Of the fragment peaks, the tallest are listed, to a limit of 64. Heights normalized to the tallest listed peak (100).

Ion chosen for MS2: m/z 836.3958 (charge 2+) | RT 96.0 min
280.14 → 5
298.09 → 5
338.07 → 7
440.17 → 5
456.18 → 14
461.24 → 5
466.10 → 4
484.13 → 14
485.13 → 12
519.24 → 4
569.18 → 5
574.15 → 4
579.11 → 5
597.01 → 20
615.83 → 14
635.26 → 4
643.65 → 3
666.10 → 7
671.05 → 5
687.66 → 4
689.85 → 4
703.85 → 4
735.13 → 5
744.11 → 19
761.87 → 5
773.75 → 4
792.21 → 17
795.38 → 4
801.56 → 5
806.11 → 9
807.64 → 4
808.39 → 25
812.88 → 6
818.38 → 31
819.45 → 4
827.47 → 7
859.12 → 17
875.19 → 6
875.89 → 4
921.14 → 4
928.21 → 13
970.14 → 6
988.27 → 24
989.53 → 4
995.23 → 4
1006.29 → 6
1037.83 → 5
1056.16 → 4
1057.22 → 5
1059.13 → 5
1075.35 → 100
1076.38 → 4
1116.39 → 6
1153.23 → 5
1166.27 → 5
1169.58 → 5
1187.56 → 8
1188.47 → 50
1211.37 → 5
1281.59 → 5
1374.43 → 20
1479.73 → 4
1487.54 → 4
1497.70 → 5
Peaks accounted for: y2 338.07 | y4 615.83 | y5 744.11 | y6 859.12 | y7 988.27 | y8 1075.35 | y9 1188.47 | y10 1374.43 | y10^2+ 687.66 | y11 1487.54 | b3 298.09 | b4 484.13 | b5 597.01 | b8 928.21 | b9 1056.16 | b10 1187.56 | b12 1497.70 | y7-18 970.14 | y8-18 1057.22 | b3-18 280.14 | b4-18 466.10 | b5-18 579.11 | b6-18 666.10 | b7-18 795.38 | a4 456.18 | a5 569.18 | y8 M+1 1076.38
Shortlist:
  PSLWISEDQMFYR 99%
Formula: C77H110N18O22S
Error: +0.5 ppm
Bonds covered: 11 of 12
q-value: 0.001
Measured neutral mass: 1670.777 Da
Stretches of unproven order: P1-S2

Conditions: Digestion enzyme: trypsin. Fragmentation by CID; spectra measured on Orbitrap Fusion Lumos. Fragment tolerance: 0.5 m/z.